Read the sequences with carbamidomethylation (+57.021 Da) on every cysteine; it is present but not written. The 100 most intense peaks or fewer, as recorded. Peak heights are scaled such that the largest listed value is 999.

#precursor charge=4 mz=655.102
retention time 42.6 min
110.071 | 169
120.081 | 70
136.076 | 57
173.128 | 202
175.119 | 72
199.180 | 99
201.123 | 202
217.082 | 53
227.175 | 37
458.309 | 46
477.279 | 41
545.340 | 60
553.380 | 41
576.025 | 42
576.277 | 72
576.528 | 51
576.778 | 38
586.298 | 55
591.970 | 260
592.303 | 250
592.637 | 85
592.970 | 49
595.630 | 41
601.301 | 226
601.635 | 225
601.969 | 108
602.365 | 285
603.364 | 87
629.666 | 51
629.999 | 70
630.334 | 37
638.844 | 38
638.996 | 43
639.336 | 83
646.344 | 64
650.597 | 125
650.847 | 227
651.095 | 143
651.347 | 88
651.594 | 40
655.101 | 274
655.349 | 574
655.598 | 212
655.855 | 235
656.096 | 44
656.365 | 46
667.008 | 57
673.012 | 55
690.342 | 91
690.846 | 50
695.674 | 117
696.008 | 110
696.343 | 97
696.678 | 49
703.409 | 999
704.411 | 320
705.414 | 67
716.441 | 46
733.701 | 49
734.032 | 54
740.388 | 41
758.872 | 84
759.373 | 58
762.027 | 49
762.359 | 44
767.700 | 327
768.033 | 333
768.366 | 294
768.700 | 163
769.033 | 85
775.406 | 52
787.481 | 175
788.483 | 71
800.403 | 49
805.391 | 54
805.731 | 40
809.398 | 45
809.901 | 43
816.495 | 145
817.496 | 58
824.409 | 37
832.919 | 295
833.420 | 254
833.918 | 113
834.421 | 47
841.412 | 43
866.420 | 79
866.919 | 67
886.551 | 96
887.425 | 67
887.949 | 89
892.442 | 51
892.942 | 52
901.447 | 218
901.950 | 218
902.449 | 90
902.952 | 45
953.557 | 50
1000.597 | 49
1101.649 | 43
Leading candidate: LRLLYAVNTHCHADHITGSGLLR 90%
From protein: Persulfide dioxygenase ETHE1, mitochondrial (ETHE1, O95571)
Protein positions: 70-92
Measured neutral mass: 2616.379 Da
Order taken from the database: L1-C11, H12-A13, G20-L22
Peak labels: imm. H = 110.071 | imm. Y = 136.076 | y1+ = 175.119 | LL-CO internal = 199.180 | LL internal = 227.175 | y4+ = 458.309 | y9++ = 477.279 | y5+ = 545.340 | b15+++ = 601.301 | b15+++ iso1 = 601.635 | b15+++ iso2 = 601.969 | y6+ = 602.365 | y6+ iso1 = 603.364 | y12++ = 638.844 | b16+++ = 638.996 | b16+++ iso1 = 639.336 | precursor-H2O++++ = 650.597 | precursor-NH3++++ = 650.847 | precursor-NH3++++ iso1 = 651.095 | precursor-NH3++++ iso2 = 651.347 | precursor-NH3++++ iso3 = 651.594 | precursor++++ = 655.101 | precursor++++ iso1 = 655.349 | precursor++++ iso2 = 655.598 | precursor++++ iso3 = 655.855 | y7+ = 703.409 | y7+ iso1 = 704.411 | y7+ iso2 = 705.414 | b13++ = 775.406 | y8+ = 816.495 | y8+ iso1 = 817.496 | b14-NH3++ = 824.409 | b14++ = 832.919 | b14++ iso1 = 833.420 | b14++ iso2 = 833.918 | b14++ iso3 = 834.421 | b15-H2O++ = 892.442 | b15-H2O++ iso1 = 892.942 | b15++ = 901.447 | b15++ iso1 = 901.950 | b15++ iso2 = 902.449 | b15++ iso3 = 902.952 | y9+ = 953.557

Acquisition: The sample analysed here came from Homo sapiens. Peptides were fragmented with HCD.